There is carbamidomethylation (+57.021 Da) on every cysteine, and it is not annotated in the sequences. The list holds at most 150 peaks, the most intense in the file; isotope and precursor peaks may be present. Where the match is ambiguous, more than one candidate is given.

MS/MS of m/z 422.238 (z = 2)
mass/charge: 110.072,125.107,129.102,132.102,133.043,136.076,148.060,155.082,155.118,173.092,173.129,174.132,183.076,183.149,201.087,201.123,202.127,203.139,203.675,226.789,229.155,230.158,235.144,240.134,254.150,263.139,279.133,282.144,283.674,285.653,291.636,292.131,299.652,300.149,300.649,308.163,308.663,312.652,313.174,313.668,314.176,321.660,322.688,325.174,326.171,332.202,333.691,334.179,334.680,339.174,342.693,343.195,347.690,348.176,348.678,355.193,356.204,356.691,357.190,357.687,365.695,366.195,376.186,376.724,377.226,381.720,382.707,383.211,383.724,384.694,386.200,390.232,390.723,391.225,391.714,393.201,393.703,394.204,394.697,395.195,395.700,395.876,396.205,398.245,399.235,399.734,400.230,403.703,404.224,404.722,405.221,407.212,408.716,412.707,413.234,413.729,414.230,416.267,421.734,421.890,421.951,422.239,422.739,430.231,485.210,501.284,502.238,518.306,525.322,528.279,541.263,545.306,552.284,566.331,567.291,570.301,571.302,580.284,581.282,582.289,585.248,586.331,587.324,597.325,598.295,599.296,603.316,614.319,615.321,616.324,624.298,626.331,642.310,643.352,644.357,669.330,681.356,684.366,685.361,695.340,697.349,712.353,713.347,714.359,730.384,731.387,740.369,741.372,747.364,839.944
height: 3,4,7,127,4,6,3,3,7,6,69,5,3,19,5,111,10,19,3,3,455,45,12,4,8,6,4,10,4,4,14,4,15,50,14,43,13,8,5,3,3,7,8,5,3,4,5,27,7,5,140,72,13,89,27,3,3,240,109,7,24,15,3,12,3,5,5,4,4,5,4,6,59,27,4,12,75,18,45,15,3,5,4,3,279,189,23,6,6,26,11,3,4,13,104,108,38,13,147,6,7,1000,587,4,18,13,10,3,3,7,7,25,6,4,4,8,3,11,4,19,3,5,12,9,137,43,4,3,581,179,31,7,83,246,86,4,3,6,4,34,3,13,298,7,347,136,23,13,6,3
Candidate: LSGRSNPI, 98%
Observed mass: 842.461 Da | Stretches of unproven order: none
Matched peaks: 132.102: y1, 173.129: a2, 174.132: a2 13C, 201.123: b2, 202.127: b2 13C, 229.155: y2, 230.158: y2 13C, 240.134: b3-H2O, 299.652: b6-NH3^2+, 308.163: b6^2+, 308.663: b6^2+ 13C, 313.174: y6-H2O^2+, 313.668: y6-NH3^2+, 326.171: y3-NH3, 348.176: b7-NH3^2+, 348.678: b7-NH3^2+ 13C, 356.691: b7^2+, 357.190: b7^2+ 13C, 365.695: y7^2+, 366.195: y7^2+ 13C, 413.234: p-H2O^2+, 413.729: p-NH3^2+, 414.230: p-NH3^2+ 13C, 422.239: p^2+, 422.739: p^2+ 13C, 430.231: y4, 501.284: b5, 586.331: y5, 587.324: a6, 598.295: b6-NH3, 599.296: b6-NH3 13C, 615.321: b6, 616.324: b6 13C, 626.331: y6-NH3, 643.352: y6, 644.357: y6 13C, 730.384: y7, 731.387: y7 13C

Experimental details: Sample conditions: run type: standard. Spectra were acquired by HCD fragmentation. These are synthetic peptides, not a digest.